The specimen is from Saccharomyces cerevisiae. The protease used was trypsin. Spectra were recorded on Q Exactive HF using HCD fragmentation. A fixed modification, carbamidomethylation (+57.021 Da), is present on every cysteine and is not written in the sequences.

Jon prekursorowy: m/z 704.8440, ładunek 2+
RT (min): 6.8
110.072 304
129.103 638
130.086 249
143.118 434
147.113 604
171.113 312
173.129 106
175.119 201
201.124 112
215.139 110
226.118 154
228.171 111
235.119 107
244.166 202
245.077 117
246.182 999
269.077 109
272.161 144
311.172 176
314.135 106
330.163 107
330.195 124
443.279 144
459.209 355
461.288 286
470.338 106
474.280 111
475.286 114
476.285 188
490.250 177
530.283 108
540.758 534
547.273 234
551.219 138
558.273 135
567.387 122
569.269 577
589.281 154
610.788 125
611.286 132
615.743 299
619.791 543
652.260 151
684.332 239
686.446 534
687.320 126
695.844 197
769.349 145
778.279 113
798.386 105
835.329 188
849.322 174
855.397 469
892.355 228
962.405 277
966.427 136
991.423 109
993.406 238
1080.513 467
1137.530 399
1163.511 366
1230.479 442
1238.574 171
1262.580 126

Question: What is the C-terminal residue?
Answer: That is lysine (K).

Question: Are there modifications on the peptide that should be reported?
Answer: No, none.

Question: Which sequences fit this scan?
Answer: GLTGPQGNHGEDVK
Conf.: 99%
Other contenders: -

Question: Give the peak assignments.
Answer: 147.113 (y1), 246.182 (y2), 490.250 (y4), 547.273 (y5), 684.332 (y6), 855.397 (y8), 1080.513 (y10), 540.758 (y10++), 1137.530 (y11), 569.269 (y11++), 1238.574 (y12), 619.791 (y12++), 171.113 (b2), 272.161 (b3), 1163.511 (b12), 1262.580 (b13), 129.103 (y1-H2O), 130.086 (y1-NH3), 228.171 (y2-H2O), 966.427 (y9-NH3), 610.788 (y12-H2O++), 311.172 (b4-H2O), 143.118 (a2), 244.166 (a3), 695.844 (prec-H2O++), 215.139 (internal-LT), 226.118 (internal-PQ), 245.077 (internal-ED), 110.072 (immonium H), 611.286 (y12-H2O++ M+1)